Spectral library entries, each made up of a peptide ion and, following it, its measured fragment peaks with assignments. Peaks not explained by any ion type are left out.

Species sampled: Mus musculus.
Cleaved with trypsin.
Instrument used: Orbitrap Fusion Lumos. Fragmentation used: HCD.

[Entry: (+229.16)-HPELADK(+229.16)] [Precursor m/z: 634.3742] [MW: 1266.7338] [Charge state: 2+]
| No. | Peak m/z | intensity [%] | annotation |
| ---: | ---: | ---: | ---: |
| 1 | 199.108 | 2 | int(PE-CO) |
| 2 | 227.102 | 5 | int(PE) |
| 3 | 230.170 | 71 | cleaved tag |
| 4 | 339.234 | 24 | a1 |
| 5 | 340.186 | 2 | int(PEL) |
| 6 | 367.229 | 43 | b1 |
| 7 | 376.276 | 35 | y1 |
| 8 | 491.303 | 8 | y2 |
| 9 | 526.250 | 3 | int(PELAD) |
| 10 | 562.340 | 11 | y3 |
| 11 | 593.324 | 5 | b3 |
| 12 | 675.423 | 14 | y4 |
| 13 | 706.409 | 3 | b4 |
| 14 | 777.445 | 2 | b5 |
| 15 | 804.467 | 7 | y5 |
| 16 | 883.508 | 3 | y6-H2O |
| 17 | 892.472 | 8 | b6 |
| 18 | 901.518 | 100 | y6 |
Assignment confidence: secure, 99%

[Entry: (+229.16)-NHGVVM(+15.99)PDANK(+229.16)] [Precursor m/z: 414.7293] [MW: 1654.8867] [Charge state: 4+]
| No. | Peak m/z | intensity [%] | annotation |
| ---: | ---: | ---: | ---: |
| 1 | 185.092 | 5 | int(PD-CO) |
| 2 | 213.087 | 16 | int(PD) |
| 3 | 230.170 | 64 | cleaved tag |
| 4 | 232.626 | 6 | b2-NH3^2 |
| 5 | 241.140 | 34 | b2^2 |
| 6 | 269.650 | 100 | b3^2 |
| 7 | 316.218 | 4 | a1 |
| 8 | 319.185 | 88 | b4^2 |
| 9 | 344.213 | 17 | b1 |
| 10 | 368.719 | 55 | b5^2 |
| 11 | 376.276 | 47 | y1 |
| 12 | 442.237 | 12 | b6^2 |
| 13 | 473.292 | 11 | y2-NH3 |
| 14 | 481.272 | 10 | b2 |
| 15 | 490.319 | 36 | y2 |
| 16 | 538.294 | 45 | b3 |
| 17 | 561.356 | 25 | y3 |
| 18 | 609.367 | 9 | a4 |
| 19 | 637.362 | 31 | b4 |
| 20 | 736.430 | 10 | b5 |
Assignment confidence: secure, 99%

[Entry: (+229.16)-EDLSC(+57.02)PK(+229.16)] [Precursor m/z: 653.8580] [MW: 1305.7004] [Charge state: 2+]
| No. | Peak m/z | intensity [%] | annotation |
| ---: | ---: | ---: | ---: |
| 1 | 230.170 | 90 | cleaved tag |
| 2 | 331.218 | 14 | a1 |
| 3 | 359.213 | 21 | b1 |
| 4 | 376.276 | 16 | y1 |
| 5 | 473.329 | 100 | y2 |
| 6 | 474.240 | 95 | b2 |
| 7 | 587.324 | 30 | b3 |
| 8 | 633.360 | 25 | y3 |
| 9 | 644.855 | 14 | precursor-H2O^2 |
| 10 | 674.356 | 40 | b4 |
| 11 | 720.392 | 36 | y4 |
| 12 | 806.392 | 44 | a5 |
| 13 | 816.376 | 14 | b5-H2O |
| 14 | 833.476 | 44 | y5 |
| 15 | 834.387 | 53 | b5 |
| 16 | 948.502 | 24 | y6 |
Assignment confidence: secure, 99%

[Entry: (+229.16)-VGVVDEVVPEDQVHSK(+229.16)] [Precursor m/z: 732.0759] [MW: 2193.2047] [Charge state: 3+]
| No. | Peak m/z | intensity [%] | annotation |
| ---: | ---: | ---: | ---: |
| 1 | 227.102 | 7 | int(PE) |
| 2 | 230.170 | 18 | cleaved tag |
| 3 | 245.076 | 4 | int(DE) |
| 4 | 291.681 | 5 | y3-H2O^2 |
| 5 | 300.687 | 11 | y3^2 |
| 6 | 329.238 | 6 | b1 |
| 7 | 342.129 | 15 | int(PED) |
| 8 | 344.145 | 4 | int(VDE) |
| 9 | 376.275 | 20 | y1 |
| 10 | 386.259 | 6 | b2 |
| 11 | 457.333 | 6 | a3 |
| 12 | 463.307 | 45 | y2 |
| 13 | 470.188 | 10 | int(PEDQ) |
| 14 | 485.328 | 20 | b3 |
| 15 | 569.255 | 6 | int(PEDQV) |
| 16 | 582.356 | 5 | y3-H2O |
| 17 | 584.396 | 16 | b4 |
| 18 | 584.811 | 18 | y8^2 |
| 19 | 600.366 | 49 | y3 |
| 20 | 699.424 | 53 | b5 |
| 21 | 706.315 | 5 | int(PEDQVH) |
| 22 | 800.471 | 13 | a6 |
| 23 | 827.490 | 6 | y5 |
| 24 | 828.465 | 100 | b6 |
| 25 | 899.538 | 15 | a7 |
| 26 | 927.533 | 66 | b7 |
| 27 | 942.516 | 5 | y6 |
| 28 | 998.609 | 7 | a8 |
| 29 | 1026.602 | 34 | b8 |
| 30 | 1071.565 | 4 | y7 |
| 31 | 1150.601 | 5 | y8-H2O |
| 32 | 1168.614 | 39 | y8 |
| 33 | 1367.721 | 5 | b11 |
Assignment confidence: secure, 99%